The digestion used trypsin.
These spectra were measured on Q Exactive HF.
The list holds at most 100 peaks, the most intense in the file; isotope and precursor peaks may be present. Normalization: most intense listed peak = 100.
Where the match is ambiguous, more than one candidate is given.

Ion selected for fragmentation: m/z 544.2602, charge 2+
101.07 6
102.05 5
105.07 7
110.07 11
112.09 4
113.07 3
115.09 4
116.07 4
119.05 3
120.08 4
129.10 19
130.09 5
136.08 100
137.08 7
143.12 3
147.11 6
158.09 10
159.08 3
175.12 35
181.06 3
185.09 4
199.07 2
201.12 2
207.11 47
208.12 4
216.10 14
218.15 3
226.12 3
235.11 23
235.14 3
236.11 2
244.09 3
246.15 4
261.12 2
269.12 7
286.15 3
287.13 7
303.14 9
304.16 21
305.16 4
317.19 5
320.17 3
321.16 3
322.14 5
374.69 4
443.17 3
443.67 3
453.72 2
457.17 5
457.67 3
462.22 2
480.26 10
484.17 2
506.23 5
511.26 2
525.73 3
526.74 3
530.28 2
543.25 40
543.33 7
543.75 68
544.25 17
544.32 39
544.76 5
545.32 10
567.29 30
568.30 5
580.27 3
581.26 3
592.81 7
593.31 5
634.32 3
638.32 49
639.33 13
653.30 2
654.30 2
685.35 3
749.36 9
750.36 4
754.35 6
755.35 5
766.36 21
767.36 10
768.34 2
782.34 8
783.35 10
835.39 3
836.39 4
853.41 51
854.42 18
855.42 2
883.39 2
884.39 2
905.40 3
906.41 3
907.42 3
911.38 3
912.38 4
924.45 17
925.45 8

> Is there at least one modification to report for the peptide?
Modifications to report: none.

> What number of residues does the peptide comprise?
A total of 10 residues.

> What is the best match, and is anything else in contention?
YASQASYAAR (prob. 99%)

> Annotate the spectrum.
  175.12 y1
  246.15 y2
  317.19 y3
  480.26 y4
  567.29 y5
  638.32 y6
  853.41 y8
  924.45 y9
  235.11 b2
  322.14 b3
  158.09 y1-NH3
  749.36 y7-NH3
  374.69 y7-H2O(2+)
  836.39 y8-NH3
  207.11 a2
  159.08 internal-AS
  216.10 internal-SQ
  269.12 internal-ASQ-H2O
  287.13 internal-ASQ
  101.07 imm(Q)
  112.09 imm(R-NH3)
  136.08 imm(Y)
  137.08 imm(Y) M+1
  208.12 a2 M+1
  236.11 b2 M+1
  568.30 y5 M+1
  639.33 y6 M+1
  750.36 y7-NH3 M+1
  854.42 y8 M+1
  855.42 y8 M+2
  925.45 y9 M+1
Probably mixed in: YRGEFEER [z=2] - y2 304.16, b2 320.17, b4 506.23, y4 580.27, b5 653.30, b6 782.34